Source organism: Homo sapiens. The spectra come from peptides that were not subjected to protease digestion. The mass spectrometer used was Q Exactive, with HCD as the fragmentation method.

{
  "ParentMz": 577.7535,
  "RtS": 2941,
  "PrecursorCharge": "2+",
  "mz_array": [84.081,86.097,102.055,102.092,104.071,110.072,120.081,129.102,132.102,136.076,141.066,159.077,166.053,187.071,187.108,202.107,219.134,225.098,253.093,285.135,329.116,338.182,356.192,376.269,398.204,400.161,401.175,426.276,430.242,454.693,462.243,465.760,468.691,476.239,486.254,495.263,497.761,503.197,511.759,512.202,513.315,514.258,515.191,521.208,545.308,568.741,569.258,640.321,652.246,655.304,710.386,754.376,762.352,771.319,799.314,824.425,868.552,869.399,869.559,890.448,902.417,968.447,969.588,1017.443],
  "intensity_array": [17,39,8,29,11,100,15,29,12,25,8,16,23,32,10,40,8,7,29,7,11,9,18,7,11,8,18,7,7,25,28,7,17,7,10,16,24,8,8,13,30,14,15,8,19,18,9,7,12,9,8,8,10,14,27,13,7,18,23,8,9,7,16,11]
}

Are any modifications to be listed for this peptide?
Modifications to report: none.

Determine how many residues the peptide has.
It contains 9 residues.

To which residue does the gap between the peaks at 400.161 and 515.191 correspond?
The gap equals 115.030 and corresponds to aspartate (D), which has a residue mass of 115.027.

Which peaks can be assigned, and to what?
{"132.102": "y1 +L", "219.134": "y2 +S", "356.192": "y3 +H", "640.321": "y5 +HF", "902.417": "y7 +FD", "1017.443": "y8 +D", "253.093": "b2 +HD", "400.161": "b3 +F", "515.191": "b4 +D", "652.246": "b5 +H", "799.314": "b6 +F", "468.691": "b7^2 +H", "512.202": "b8^2 +S", "338.182": "y3-H2O", "503.197": "b8-H2O^2", "225.098": "a2", "771.319": "a6", "86.097": "imm(L/I)", "110.072": "imm(H)", "120.081": "imm(F)"}

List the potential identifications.
1. HDFDHFHSL (99%)

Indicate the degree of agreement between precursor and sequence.
m/z calculated: 577.7543. Resulting error: -1.4 ppm.

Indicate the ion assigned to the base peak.
Peak at m/z 110.072, assigned imm(H): the immonium ion of histidine.

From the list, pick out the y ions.
y1, y2, y3, y5, y7 and y8.

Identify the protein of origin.
RNA 5'-monophosphate methyltransferase (BCDIN3D, Q7Z5W3), residues 216 to 224.